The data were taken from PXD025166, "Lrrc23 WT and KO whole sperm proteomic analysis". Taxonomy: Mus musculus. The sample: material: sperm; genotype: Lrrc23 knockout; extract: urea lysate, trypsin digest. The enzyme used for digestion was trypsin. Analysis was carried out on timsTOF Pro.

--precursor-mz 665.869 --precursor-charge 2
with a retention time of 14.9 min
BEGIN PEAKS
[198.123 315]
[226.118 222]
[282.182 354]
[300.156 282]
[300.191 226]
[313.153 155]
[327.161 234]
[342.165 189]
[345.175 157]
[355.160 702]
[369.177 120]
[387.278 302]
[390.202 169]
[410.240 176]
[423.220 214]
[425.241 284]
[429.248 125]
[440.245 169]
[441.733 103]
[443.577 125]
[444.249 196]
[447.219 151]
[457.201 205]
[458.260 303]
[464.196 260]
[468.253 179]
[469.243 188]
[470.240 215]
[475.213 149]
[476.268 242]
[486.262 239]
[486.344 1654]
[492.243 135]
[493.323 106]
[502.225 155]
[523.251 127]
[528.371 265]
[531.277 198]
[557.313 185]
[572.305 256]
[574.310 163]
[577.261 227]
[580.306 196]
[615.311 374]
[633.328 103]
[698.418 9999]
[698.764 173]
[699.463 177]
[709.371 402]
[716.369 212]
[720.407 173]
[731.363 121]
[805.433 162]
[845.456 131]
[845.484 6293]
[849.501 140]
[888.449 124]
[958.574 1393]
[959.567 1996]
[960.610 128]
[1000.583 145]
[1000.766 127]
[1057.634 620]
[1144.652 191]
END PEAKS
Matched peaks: 387.278 y3+ +LVR, 486.344 y4+ +V, 698.418 y6+ +PD, 845.484 y7+ +F, 958.574 y8+ +L, 1057.634 y9+ +V, 1144.652 y10+ +S, 486.262 b5+, 633.328 b6+ +F, 355.160 b4-H2O+, 468.253 b5-H2O+, 615.311 b6-H2O+, 458.260 a5+, 282.182 int(SVL-H2O), 300.191 int(SVL), 425.241 int(PDVL)
Hits:
* EGSVLFPDVLVR (0.99)
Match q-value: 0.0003
Species: Mus musculus
Observed mass: 1329.723 Da
Order not fixed by the main ion series: E1-G2, P7-D8, L10-R12